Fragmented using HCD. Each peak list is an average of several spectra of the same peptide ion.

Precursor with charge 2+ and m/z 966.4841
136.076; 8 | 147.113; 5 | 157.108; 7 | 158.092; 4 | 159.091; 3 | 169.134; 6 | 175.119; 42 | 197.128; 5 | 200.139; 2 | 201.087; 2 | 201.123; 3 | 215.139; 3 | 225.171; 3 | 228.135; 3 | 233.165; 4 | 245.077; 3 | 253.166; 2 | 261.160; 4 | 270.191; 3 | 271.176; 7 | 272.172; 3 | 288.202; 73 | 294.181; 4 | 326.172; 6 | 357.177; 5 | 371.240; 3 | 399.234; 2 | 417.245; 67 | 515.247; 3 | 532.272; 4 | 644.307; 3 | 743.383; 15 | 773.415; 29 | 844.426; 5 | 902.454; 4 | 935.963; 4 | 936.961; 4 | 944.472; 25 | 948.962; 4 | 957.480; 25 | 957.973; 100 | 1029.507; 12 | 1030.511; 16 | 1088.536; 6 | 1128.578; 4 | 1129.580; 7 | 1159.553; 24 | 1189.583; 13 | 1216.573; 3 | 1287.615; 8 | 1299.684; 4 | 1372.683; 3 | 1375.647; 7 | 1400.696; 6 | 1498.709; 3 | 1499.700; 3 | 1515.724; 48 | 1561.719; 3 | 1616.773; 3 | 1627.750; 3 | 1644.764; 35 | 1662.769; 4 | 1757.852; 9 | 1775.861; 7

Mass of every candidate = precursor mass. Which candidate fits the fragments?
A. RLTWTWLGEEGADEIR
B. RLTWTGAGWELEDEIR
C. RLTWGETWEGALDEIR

C, which is RLTWGETWEGALDEIR. Ion types: b and y; matched: 16 for A, 16 for B and 25 for C.

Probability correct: 99%
Ions assigned: y1 (175.119) | y2 (288.202) | y3 (417.245) | y4 (532.272) | y7 (773.415) | y8 (902.454) | y9 (1088.536) | y10 (1189.583) | y12 (1375.647) | y13 (1561.719) | y14 (1662.769) | y15 (1775.861) | b2 (270.191) | b3 (371.240) | b6 (743.383) | b7 (844.426) | b8 (1030.511) | b9 (1159.553) | b10 (1216.573) | b11 (1287.615) | b11++ (644.307) | b12 (1400.696) | b13 (1515.724) | b14 (1644.764) | b15 (1757.852) | y1-H2O (157.108) | y1-NH3 (158.092) | y2-NH3 (271.176) | y3-H2O (399.234) | y4-NH3 (515.247) | b2-NH3 (253.166) | b14-NH3 (1627.750) | a12 (1372.683) | a14 (1616.773) | prec-H2O++ (957.480) | prec-NH3++ (957.973) | internal LT-H2O (197.128) | internal LT (215.139) | internal DE (245.077) | internal GALD (357.177) | W immonium (159.091)